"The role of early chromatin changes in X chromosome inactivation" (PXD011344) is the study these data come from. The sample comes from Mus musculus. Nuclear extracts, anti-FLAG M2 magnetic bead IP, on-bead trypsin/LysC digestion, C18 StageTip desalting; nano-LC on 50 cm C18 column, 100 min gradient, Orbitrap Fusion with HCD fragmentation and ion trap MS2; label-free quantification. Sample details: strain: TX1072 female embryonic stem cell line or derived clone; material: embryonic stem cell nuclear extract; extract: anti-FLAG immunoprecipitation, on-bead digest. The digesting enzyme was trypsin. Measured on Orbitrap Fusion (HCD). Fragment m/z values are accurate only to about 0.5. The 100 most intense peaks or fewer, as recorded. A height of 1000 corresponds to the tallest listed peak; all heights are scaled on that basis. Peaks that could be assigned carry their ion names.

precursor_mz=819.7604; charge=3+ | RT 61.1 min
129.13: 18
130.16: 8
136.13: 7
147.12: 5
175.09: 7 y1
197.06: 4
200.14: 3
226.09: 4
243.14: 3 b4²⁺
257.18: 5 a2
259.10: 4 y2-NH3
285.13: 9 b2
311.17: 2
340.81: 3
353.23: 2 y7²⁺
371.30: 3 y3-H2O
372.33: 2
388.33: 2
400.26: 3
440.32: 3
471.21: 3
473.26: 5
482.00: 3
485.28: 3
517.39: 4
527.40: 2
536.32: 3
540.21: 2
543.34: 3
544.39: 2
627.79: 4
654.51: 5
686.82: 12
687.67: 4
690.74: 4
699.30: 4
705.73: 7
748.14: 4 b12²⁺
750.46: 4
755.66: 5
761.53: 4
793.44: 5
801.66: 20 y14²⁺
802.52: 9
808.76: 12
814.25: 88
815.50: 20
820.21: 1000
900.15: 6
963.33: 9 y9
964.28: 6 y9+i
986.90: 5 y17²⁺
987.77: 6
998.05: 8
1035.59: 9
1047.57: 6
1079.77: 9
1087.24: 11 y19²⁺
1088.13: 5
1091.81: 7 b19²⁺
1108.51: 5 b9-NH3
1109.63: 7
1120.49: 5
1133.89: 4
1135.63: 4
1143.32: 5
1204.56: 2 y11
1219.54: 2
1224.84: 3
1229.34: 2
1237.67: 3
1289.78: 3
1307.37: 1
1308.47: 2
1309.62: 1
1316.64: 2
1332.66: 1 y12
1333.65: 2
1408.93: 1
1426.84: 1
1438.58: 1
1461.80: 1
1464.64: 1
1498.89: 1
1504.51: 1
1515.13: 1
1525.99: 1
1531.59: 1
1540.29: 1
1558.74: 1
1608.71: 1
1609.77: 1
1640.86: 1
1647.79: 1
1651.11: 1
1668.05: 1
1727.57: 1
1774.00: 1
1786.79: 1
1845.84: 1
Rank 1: QRAELEELRQQLEESSAALTR [0.99]
PTMs: none | Elemental formula: C101H173N33O38 | Theoretical neutral mass: 2456.2619 Da | Precursor mass error: -1.0 ppm | Share of listed intensity explained: 7% | Bond coverage: 9 of 20 | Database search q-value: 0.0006 | Precursor neutral mass: 2456.259 Da | Order taken from the database: Q1-R2, A3-E4, L5-E7, L8-R9, Q11-L12, S15-L19